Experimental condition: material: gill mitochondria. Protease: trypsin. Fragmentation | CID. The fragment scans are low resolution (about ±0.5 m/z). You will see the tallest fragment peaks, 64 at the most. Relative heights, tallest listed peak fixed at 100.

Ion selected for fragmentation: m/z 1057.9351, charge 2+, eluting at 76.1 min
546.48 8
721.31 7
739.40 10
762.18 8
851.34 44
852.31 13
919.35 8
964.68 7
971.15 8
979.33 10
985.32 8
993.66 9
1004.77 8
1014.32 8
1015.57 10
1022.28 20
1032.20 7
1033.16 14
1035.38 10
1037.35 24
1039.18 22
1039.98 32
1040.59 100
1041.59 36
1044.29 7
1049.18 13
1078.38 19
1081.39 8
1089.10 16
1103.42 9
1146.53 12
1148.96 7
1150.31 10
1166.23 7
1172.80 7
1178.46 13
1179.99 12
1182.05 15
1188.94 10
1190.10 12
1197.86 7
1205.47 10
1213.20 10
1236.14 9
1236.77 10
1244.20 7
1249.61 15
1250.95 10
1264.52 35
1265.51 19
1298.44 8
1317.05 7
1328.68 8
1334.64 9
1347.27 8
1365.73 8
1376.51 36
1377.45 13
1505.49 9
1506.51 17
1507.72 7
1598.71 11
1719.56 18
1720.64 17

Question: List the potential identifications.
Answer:
1. EMGYEEPELWLENVDDM[+15.9949] 99%

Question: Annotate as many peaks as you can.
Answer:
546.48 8 unassigned
721.31 7 unassigned
739.40 10 b6
762.18 8 unassigned
851.34 44 y7
852.31 13 y7+i
919.35 8 unassigned
964.68 7 unassigned
971.15 8 unassigned
979.33 10 unassigned
985.32 8 unassigned
993.66 9 unassigned
1004.77 8 unassigned
1014.32 8 unassigned
1015.57 10 unassigned
1022.28 20 unassigned
1032.20 7 unassigned
1033.16 14 unassigned
1035.38 10 unassigned
1037.35 24 y8
1039.18 22 unassigned
1039.98 32 unassigned
1040.59 100 unassigned
1041.59 36 unassigned
1044.29 7 unassigned
1049.18 13 precursor-H2O^2
1078.38 19 b9
1081.39 8 unassigned
1089.10 16 unassigned
1103.42 9 unassigned
1146.53 12 unassigned
1148.96 7 unassigned
1150.31 10 y9
1166.23 7 unassigned
1172.80 7 unassigned
1178.46 13 unassigned
1179.99 12 unassigned
1182.05 15 unassigned
1188.94 10 unassigned
1190.10 12 unassigned
1197.86 7 unassigned
1205.47 10 unassigned
1213.20 10 unassigned
1236.14 9 unassigned
1236.77 10 unassigned
1244.20 7 unassigned
1249.61 15 unassigned
1250.95 10 unassigned
1264.52 35 b10
1265.51 19 b10+i
1298.44 8 unassigned
1317.05 7 unassigned
1328.68 8 unassigned
1334.64 9 unassigned
1347.27 8 unassigned
1365.73 8 unassigned
1376.51 36 y11
1377.45 13 unassigned
1505.49 9 y12
1506.51 17 b12
1507.72 7 unassigned
1598.71 11 unassigned
1719.56 18 b14
1720.64 17 b14+i

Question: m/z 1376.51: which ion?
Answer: At m/z 1376.51: y11, corresponding to the last 11 residues (PELWLENVDDM), charge 1+.

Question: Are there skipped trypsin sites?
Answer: The peptide contains none.

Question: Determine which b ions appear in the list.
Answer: b6, b9, b10, b12 and b14.